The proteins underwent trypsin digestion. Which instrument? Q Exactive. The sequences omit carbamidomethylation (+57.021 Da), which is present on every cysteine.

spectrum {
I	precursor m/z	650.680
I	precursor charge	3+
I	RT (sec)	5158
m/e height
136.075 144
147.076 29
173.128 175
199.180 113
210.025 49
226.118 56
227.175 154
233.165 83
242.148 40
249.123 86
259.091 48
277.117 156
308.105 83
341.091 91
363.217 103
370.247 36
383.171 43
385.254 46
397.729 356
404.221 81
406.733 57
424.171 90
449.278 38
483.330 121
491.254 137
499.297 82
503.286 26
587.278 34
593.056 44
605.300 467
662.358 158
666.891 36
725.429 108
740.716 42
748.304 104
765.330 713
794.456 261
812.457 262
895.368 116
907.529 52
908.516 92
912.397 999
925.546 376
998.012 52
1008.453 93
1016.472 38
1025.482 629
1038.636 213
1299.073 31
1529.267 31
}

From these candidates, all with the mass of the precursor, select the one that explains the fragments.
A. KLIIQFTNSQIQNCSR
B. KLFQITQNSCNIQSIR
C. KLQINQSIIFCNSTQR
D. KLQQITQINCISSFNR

Option C, KLQINQSIIFCNSTQR.

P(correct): 0.99
Fragment assignments: 404.22 = y3 +TQR, 491.25 = y4 +S, 605.30 = y5 +N, 765.33 = y6 +C, 383.17 = y6(2+), 912.40 = y7 +F, 1025.48 = y8 +I, 370.25 = b3 +KLQ, 483.33 = b4 +I, 725.43 = b6 +NQ, 363.22 = b6(2+), 812.46 = b7 +S, 406.73 = b7(2+), 925.55 = b8 +I, 1038.64 = b9 +I, 587.28 = y5-18, 748.30 = y6-17, 895.37 = y7-17, 1008.45 = y8-17, 233.17 = b4-18(2+), 794.46 = b7-18, 397.73 = b7-18(2+), 907.53 = b8-18, 908.52 = b8-17, 199.18 = internal-II-28, 227.18 = internal-II, 242.15 = internal-LQ, 308.11 = internal-FC